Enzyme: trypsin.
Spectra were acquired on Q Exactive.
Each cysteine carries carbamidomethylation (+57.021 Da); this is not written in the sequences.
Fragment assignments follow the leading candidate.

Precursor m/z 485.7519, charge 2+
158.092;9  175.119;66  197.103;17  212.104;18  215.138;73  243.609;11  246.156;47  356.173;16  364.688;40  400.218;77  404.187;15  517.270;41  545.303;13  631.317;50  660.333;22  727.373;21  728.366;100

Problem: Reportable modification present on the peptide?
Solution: None.

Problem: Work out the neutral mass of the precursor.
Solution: The expression (m/z − 1.00728) × 2 evaluates to 969.489 Da.

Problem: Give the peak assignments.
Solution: 175.119 = y1, 404.187 = y3, 517.270 = y4, 631.317 = y5, 728.366 = y6, 364.688 = y6^2, 158.092 = y1-NH3, 356.173 = y6-NH3^2, 215.138 = a2, 212.104 = internal PN

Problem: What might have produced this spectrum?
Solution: ELPNINDR
Est. probability: 99%